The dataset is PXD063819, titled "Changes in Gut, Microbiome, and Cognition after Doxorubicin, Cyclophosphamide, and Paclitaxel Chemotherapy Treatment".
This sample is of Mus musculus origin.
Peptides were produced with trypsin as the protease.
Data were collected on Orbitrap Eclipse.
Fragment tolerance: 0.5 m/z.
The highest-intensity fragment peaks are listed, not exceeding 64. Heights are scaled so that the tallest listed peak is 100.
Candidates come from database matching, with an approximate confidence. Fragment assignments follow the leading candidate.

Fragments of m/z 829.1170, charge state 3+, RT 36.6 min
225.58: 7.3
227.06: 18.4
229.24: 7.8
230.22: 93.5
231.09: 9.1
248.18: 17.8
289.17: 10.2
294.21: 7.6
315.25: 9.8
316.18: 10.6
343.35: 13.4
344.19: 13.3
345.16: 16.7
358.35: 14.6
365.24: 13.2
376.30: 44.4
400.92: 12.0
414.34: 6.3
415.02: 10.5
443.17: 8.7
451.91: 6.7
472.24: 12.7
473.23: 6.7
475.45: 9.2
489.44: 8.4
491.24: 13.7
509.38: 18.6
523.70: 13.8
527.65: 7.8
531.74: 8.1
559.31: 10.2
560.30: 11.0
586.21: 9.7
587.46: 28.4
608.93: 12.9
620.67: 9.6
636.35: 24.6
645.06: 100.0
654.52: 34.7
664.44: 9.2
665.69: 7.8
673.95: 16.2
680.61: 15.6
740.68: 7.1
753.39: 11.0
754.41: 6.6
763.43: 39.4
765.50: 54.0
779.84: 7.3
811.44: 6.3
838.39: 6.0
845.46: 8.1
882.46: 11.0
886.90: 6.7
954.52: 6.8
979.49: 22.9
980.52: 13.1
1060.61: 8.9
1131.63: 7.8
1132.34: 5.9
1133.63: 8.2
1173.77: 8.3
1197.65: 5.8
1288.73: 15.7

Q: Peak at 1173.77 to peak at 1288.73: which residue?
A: Observed 114.96, residue mass 115.03, matched to aspartate (D).

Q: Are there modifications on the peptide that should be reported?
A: Yes, namely a TMT 6/10/11-plex tag on the N-terminus, a TMT 6/10/11-plex tag on K1, carbamidomethylation on C5 and a TMT 6/10/11-plex tag on K15.

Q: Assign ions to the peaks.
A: 645.06 = b7^2+ | 376.30 = y1 | 654.52 = y3 | 587.46 = b1 | 979.49 = y6 | 1288.73 = b7 | 680.61 = b8^2+ | 358.35 = b2^2+ or y1-18 | 491.24 = y2 | 980.52 = y6 13C | 882.46 = y5 | 753.39 = y4 | 415.02 = b3^2+ | 1173.77 = b6 | 294.21 = b1^2+ | 754.41 = y4 13C | 1197.65 = y8

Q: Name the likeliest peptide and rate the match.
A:
- (+229.16)-K(+229.16)QLGC(+57.02)QDAFPEVYDK(+229.16) | high

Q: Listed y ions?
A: y1, y2, y3, y4, y5, y6 and y8.

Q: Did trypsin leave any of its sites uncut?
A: It contains 1, located after K1.

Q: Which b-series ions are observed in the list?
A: b1, b3, b6, b7 and b8.